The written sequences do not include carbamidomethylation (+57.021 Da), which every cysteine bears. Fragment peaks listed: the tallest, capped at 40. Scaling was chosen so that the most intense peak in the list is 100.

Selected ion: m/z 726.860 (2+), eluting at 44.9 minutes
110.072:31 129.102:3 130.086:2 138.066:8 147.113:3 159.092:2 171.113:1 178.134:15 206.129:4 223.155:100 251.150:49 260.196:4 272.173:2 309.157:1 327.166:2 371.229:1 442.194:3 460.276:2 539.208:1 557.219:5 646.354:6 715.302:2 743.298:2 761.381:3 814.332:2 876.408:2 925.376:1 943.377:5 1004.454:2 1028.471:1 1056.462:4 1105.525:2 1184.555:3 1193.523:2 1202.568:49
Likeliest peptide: HIPTQDDWAELK - 99%
Modifications: none | Molecular formula: C65H97N17O21 | Calculated monoisotopic mass: 1451.7045 Da | Bonds covered: 8 of 11 | Observed mass: 1451.705 Da
Ions assigned: 110.072 is H immonium, 129.102 is y1-18, 130.086 is y1-17, 147.113 is y1, 159.092 is W immonium, 223.155 is a2, 251.150 is b2, 260.196 is y2, 309.157 is internal-PTQ-18, 327.166 is internal-PTQ, 371.229 is y3-18, 442.194 is internal-PTQD, 460.276 is y4, 557.219 is internal-PTQDD, 646.354 is y5, 743.298 is internal-PTQDDW, 761.381 is y6, 876.408 is y7, 1105.525 is y9, 1184.555 is y10-18, 1193.523 is b10, 1202.568 is y10

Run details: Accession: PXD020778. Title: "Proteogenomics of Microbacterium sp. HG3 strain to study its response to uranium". Source organism: Microbacterium sp. The study examines the proteome of Microbacterium sp. HG3 exposed to 10 µM uranyl nitrate compared with unexposed control cultures. Samples were taken 30 min, 4 h and 24 h after exposure, and spectra were searched against a protein database derived from the strain's complete genome. Sample conditions: strain: HG3. The protease here was trypsin. What were the spectra measured on? Q Exactive HF.